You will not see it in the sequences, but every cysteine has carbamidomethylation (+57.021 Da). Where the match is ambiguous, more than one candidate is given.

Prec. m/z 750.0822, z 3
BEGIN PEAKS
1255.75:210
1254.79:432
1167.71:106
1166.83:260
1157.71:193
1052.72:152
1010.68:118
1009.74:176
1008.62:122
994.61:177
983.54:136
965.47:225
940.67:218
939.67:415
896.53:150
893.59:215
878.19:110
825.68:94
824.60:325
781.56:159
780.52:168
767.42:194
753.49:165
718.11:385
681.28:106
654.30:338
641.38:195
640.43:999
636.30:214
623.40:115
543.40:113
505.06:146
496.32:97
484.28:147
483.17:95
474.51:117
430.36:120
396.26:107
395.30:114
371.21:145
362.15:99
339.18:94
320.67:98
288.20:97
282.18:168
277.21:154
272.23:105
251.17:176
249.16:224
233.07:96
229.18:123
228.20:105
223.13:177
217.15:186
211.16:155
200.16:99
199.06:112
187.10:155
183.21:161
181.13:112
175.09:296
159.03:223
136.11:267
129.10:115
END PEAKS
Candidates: {"HISSAGTIESVNLDAIPLAIAR": "99%"}
Molecular formula: C98H166N28O32
Theoretical neutral mass: 2247.2223 Da
Explained intensity: 49%
Residues whose order the peaks leave open: H1-I2, S3-A5, A19-A21
Annotation: {"y1": 175.09, "a2": 223.13, "y2-H2O": 228.20, "y2-NH3": 229.18, "b2": 251.17, "y5++": 272.23, "b6++": 277.21, "y4": 430.36, "b5": 496.32, "y5": 543.40, "y6-NH3": 623.40, "b7-H2O": 636.30, "y6": 640.43, "y6 13C": 641.38, "b7": 654.30, "y7": 753.49, "b8": 767.42, "y8": 824.60, "y8 13C": 825.68, "b9": 896.53, "y9": 939.67, "y9 13C": 940.67, "b10-H2O": 965.47, "b10": 983.54, "y10": 1052.72, "y11": 1166.83, "y11 13C": 1167.71}

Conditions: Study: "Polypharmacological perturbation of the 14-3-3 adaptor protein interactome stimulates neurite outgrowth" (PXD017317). The material is from Rattus norvegicus. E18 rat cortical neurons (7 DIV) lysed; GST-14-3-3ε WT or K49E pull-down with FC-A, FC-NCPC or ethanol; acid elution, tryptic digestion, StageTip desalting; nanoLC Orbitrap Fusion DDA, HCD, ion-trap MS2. Experimental condition: material: cortical neuron lysate; time: 7 days in vitro; extract: GST-14-3-3 epsilon pull-down. Enzymatic digestion was performed using trypsin. For these measurements the instrument was Orbitrap Fusion. Fragments were measured at unit resolution, so match them within 0.5 m/z.